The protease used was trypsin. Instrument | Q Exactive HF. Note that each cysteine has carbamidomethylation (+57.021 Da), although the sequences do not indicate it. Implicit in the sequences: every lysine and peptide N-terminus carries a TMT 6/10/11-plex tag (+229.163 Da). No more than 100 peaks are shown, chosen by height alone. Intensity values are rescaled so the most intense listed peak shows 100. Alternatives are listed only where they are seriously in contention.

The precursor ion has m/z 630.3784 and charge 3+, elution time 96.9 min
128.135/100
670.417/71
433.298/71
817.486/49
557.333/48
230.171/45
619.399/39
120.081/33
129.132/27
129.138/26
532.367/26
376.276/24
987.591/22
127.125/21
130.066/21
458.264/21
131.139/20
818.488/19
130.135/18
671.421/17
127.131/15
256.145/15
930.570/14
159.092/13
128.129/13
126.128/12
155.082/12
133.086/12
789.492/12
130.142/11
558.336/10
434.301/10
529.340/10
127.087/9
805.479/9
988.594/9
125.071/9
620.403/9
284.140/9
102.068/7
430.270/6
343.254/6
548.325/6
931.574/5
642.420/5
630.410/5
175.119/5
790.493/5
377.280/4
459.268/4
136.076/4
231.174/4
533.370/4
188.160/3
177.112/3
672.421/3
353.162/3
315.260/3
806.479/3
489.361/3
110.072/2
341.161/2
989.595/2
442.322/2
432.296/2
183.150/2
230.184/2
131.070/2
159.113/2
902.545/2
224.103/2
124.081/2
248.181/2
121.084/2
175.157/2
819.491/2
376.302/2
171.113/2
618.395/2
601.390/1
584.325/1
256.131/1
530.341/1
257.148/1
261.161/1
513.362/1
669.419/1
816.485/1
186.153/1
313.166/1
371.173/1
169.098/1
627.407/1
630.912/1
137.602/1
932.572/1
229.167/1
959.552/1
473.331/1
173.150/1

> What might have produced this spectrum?
PMVLFLGPWSVGK
Chance of being right: 0.99

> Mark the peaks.
120.081: imm. F; 121.084: imm. F M+1; 126.128: tag reporter; 127.087: int GP-CO; 127.125: tag reporter; 127.131: tag reporter; 128.129: tag reporter; 128.135: tag reporter; 129.132: tag reporter; 129.138: tag reporter; 130.135: tag reporter; 130.142: tag reporter; 131.139: tag reporter; 155.082: int GP; 159.092: imm. W; 171.113: int LG; 230.171: cleaved tag; 231.174: cleaved tag M+1; 256.145: int PW-CO; 257.148: int PW-CO M+1; 261.161: int LF; 284.140: int PW; 341.161: int GPW; 353.162: int PWS-H2O; 371.173: int PWS; 376.276: y1; 377.280: y1 M+1; 430.270: a2; 433.298: y2; 434.301: y2 M+1; 458.264: b2; 459.268: b2 M+1; 529.340: a3; 530.341: a3 M+1; 532.367: y3; 533.370: y3 M+1; 557.333: b3; 558.336: b3 M+1; 601.390: y4-H2O; 619.399: y4; 620.403: y4 M+1; 642.420: a4; 670.417: b4; 671.421: b4 M+1; 672.421: b4 M+2; 789.492: a5; 790.493: a5 M+1; 805.479: y5; 806.479: y5 M+1; 817.486: b5; 818.488: b5 M+1; 819.491: b5 M+2; 930.570: b6; 931.574: b6 M+1; 932.572: b6 M+2; 959.552: y7; 987.591: b7; 988.594: b7 M+1; 989.595: b7 M+2

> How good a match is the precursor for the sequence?
We calculate m/z 630.3756, so the error is +4.4 ppm.

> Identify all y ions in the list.
y1, y2, y3, y4, y5 and y7.

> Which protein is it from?
Sarcalumenin (Srl, Q7TQ48), residues 93 to 105.